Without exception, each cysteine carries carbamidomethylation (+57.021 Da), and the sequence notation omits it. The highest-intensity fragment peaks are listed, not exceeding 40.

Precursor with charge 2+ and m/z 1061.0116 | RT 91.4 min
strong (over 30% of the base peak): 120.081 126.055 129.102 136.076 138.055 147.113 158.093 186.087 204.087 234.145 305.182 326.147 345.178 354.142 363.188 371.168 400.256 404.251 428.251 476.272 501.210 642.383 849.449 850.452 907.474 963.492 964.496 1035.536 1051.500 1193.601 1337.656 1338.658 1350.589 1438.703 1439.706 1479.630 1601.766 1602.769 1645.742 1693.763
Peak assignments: 234.145: y2, 129.102: y1-H2O, 1479.630: y12, 147.113: y1, 345.178: y3-H2O, 363.188: y3, 1693.763: y14, 476.272: y4, 428.251: b4, 1350.589: y11, 642.383: b6, 1645.742: b14, 400.256: a4
Match: KGEITIENNQEEMEIESK
Reliability: fairly high
PTMs: none
Elemental formula: C87H145N23O36S
Matched intensity: 31%
Bonds covered: 7 of 17
Source protein: Hemolin (A0A8R2M820)
Measured neutral mass: 2120.009 Da

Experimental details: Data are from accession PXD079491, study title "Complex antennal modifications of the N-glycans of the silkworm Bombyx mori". Species: Bombyx mori. Sample conditions: extract: HILIC glycopeptide enrichment, trypsin in-solution digest. Digestion enzyme: trypsin. Instrument: Q Exactive HF (fragmentation by HCD).